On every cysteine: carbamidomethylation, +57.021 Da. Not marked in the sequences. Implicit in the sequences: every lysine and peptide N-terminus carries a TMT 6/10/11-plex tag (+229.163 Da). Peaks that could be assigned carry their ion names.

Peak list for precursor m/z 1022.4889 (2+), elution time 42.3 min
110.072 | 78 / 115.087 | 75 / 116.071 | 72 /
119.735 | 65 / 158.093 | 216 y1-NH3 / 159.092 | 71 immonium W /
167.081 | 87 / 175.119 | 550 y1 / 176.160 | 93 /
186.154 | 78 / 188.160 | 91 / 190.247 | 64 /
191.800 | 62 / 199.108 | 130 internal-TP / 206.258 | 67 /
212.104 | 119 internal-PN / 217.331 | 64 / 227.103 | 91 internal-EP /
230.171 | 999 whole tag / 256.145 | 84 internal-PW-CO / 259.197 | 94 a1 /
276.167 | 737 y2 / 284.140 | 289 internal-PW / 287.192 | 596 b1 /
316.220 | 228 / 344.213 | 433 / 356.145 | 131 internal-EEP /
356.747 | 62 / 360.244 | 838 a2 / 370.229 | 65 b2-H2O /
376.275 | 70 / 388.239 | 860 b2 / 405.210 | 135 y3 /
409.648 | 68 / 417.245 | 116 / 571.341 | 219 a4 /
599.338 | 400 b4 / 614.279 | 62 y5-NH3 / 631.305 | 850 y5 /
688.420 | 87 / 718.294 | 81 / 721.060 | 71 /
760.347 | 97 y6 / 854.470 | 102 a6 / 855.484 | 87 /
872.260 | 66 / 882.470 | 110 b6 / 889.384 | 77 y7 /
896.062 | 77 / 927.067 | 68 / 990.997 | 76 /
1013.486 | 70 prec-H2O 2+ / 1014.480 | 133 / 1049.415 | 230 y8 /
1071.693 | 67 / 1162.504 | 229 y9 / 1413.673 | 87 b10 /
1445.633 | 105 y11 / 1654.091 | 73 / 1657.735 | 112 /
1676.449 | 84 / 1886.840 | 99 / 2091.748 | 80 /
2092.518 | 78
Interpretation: GTPNPWLCEEPEETR
How sure: 0.99
Modified residues: only the fixed ones; Chemical formula: C85[13C]4H135N22[15N]O30S; Monoisotopic mass: 2042.9570 Da; Precursor error: +3.0 ppm; Protein: Syntaxin-8 (Stx8, O88983); Neutral mass: 2042.963 Da

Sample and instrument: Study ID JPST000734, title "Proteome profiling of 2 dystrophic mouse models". The sample was prepared from Mus musculus. Sample conditions: strain: C57BL/6 background; material: tibialis anterior muscle; health: mixed: healthy and Duchenne muscular dystrophy models; time: 80 weeks of age; multiplexed genotypes: wild type, mdx, mdx52 (3 mice each); fraction: IEF fraction 28. Digestion enzyme: trypsin. Measured on Q Exactive (HCD).